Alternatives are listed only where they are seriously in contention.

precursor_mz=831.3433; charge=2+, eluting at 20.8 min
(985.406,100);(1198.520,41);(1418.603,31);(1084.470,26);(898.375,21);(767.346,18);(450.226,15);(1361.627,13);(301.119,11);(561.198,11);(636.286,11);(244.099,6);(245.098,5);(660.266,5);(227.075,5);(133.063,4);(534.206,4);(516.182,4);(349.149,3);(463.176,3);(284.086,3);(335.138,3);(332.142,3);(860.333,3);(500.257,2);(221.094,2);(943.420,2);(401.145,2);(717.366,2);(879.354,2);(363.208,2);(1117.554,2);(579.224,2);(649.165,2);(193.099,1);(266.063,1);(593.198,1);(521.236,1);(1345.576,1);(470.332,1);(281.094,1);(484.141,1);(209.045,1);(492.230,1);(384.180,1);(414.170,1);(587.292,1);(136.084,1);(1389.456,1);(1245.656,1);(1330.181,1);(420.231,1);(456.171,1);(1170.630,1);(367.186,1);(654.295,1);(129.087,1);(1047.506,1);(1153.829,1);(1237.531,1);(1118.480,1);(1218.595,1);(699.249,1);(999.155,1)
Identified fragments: 985.406 = y9 | 1198.520 = y11 | 1418.603 = y13 | 1084.470 = y10 | 898.375 = y8 | 767.346 = y7 | 450.226 = y4 | 1361.627 = y12 | 301.119 = b3 | 561.198 = b5-NH3 | 636.286 = y6 | 244.099 = b2 | 660.266 = b6-NH3 | 227.075 = b2-NH3 | 349.149 = internal QGY | 284.086 = b3-NH3 | 335.138 = internal GYN | 221.094 = internal GY | 363.208 = y3 | 193.099 = internal GY-CO | 384.180 = y7++
First choice: DQGYNVSMMADSTSR
Est. probability: 99%
Monoisotopic mass: 1660.6821 Da
Mass error: -6.1 ppm
Intensity explained: 82%
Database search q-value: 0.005

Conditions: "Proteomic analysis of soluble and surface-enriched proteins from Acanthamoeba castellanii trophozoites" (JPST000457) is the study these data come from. The sample: organism: Acanthamoeba castellanii; material: trophozoite cells; method: SDS-PAGE gel bands, nanoESI LC-MS/MS. Digestion of the proteins employed trypsin.